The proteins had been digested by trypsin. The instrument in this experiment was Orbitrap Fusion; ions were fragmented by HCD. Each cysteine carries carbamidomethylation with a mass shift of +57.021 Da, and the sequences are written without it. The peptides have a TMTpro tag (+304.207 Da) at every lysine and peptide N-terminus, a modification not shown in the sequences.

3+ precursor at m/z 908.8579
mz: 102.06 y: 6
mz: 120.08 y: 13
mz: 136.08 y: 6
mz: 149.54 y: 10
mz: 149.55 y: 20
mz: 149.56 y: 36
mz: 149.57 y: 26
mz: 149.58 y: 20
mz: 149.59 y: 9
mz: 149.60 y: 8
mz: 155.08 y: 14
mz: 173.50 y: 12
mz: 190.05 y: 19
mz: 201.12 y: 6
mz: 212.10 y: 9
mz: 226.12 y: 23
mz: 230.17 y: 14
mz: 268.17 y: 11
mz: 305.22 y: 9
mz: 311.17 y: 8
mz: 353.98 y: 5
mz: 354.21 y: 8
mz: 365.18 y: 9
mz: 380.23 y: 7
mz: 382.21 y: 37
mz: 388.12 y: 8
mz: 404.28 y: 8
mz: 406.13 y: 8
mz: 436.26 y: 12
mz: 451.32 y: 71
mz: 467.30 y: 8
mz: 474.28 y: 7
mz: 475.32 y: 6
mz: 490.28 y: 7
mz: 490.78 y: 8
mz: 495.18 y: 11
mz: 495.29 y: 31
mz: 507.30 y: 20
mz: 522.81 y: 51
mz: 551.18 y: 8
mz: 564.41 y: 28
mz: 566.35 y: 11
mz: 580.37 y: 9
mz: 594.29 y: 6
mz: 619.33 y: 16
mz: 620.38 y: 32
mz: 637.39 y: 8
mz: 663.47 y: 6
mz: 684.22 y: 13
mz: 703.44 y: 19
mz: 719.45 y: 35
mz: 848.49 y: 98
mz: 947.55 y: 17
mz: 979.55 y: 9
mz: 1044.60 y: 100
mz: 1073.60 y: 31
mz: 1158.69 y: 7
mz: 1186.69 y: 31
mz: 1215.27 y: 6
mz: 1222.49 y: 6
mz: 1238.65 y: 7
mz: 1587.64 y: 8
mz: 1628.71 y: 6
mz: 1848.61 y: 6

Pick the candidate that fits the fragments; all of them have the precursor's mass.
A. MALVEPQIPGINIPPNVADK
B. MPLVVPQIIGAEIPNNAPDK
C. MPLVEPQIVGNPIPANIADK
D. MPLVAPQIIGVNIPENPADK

MALVEPQIPGINIPPNVADK, listed as A. b and y ions with a match: 14 for A, 4 for B, 4 for C and 5 for D.

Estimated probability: 99%
Ions assigned:
| m/z | ion |
|---|---|
| 102.06 | imm. E |
| 155.08 | int PG |
| 212.10 | int PN |
| 226.12 | int PQ |
| 268.17 | int IPG |
| 305.22 | intact tag |
| 311.17 | int PNV |
| 382.21 | int PGIN |
| 436.26 | b1 |
| 451.32 | y1 |
| 474.28 | y6^2 |
| 495.29 | int PGINI |
| 507.30 | b2 |
| 522.81 | y7^2 |
| 566.35 | y2 |
| 594.29 | int PPNVAD |
| 620.38 | b3 |
| 637.39 | y3 |
| 719.45 | b4 |
| 848.49 | b5 |
| 947.55 | y6 |
| 1044.60 | y7 |
| 1073.60 | b7 |
| 1158.69 | a8 |
| 1186.69 | b8 |